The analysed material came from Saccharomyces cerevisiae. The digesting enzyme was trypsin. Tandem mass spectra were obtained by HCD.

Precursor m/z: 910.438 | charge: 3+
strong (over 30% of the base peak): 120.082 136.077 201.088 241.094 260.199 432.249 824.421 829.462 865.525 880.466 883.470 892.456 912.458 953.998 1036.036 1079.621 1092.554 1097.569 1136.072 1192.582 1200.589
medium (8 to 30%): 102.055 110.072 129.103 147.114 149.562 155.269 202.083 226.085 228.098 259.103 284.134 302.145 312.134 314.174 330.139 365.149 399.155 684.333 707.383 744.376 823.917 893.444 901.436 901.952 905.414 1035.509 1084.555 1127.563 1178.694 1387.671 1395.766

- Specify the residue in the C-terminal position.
  K (lysine).

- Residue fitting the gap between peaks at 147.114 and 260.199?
  The spacing comes out at 113.085. That corresponds to leucine or isoleucine (L/I), residue mass 113.084.

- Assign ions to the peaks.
  y1 +K	147.114
y2 +L	260.199
y4 +GD	432.249
y7 +HFI	829.462
y14^2	823.917
y15^2 +I	880.466
y16^2 +F	953.998
y18^2 +NY	1092.554
y19^2 +S	1136.072
y20^2 +E	1200.589
b3 +GGS	202.083
b4 +G	259.103
b5 +A	330.139
y1-H2O	129.103
y19-NH3^2	1127.563
b4-H2O	241.094
b5-H2O	312.134
a5	302.145
internal-AE	201.088
internal-SNY	365.149
imm E	102.055
imm H	110.072
imm F	120.082
imm Y	136.077

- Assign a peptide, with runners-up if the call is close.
  GGSGAESNYFINFSTRPDHFIGDLK (0.99)

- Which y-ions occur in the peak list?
  y1, y2, y4, y7, y14, y15, y16, y18, y19 and y20.

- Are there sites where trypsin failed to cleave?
  No missed cleavages.

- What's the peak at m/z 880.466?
  m/z 880.466 is identified as y15^2, representing the last 15 residues (INFSTRPDHFIGDLK), charge 2+.